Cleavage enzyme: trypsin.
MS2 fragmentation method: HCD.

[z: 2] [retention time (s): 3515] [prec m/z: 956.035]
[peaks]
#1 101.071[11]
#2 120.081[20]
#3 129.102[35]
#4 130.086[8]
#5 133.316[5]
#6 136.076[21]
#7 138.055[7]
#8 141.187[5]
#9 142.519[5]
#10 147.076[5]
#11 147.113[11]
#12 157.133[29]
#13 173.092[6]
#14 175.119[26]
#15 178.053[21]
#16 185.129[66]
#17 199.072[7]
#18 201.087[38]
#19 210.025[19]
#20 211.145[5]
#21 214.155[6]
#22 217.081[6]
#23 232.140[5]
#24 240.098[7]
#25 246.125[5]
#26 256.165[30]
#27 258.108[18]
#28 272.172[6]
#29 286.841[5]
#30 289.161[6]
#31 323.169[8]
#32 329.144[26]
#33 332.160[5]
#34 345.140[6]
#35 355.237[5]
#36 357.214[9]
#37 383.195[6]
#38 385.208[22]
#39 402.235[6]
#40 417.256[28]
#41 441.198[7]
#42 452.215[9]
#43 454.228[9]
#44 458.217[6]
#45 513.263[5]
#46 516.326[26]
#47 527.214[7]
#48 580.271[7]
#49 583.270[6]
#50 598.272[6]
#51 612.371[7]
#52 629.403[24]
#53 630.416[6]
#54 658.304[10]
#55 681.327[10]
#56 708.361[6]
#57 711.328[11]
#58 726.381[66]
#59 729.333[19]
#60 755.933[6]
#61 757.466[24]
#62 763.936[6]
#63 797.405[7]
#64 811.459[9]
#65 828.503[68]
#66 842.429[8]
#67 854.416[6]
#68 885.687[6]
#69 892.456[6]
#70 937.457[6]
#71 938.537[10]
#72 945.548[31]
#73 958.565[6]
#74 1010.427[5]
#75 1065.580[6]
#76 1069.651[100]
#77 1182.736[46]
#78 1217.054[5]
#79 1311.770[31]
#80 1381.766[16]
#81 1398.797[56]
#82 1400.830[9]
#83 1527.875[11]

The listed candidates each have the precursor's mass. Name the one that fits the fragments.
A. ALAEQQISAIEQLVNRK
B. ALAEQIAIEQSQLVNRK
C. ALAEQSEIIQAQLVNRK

Candidate C. Totals of matched b and y ions: 11 for A, 11 for B and 17 for C.

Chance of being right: 99%
Ions assigned: y1 147.113; y3 417.256; y4 516.326; y5 629.403; y6 757.466; y7 828.503; y9 1069.651; y10 1182.736; y11 1311.770; y12 1398.797; y13^2+ 763.936; b2 185.129; b3 256.165; b4 385.208; b5 513.263; b7 729.333; b8 842.429; y1-H2O 129.102; y1-NH3 130.086; y12-NH3 1381.766; b6-NH3 583.270; b7-H2O 711.328; a2 157.133; a4 357.214; internal AE-CO 173.092; internal SE-H2O 199.072; internal AE 201.087; internal SE 217.081; internal EQ-H2O 240.098; internal EQ 258.108; internal AEQ 329.144; internal EQS 345.140; immonium Q 101.071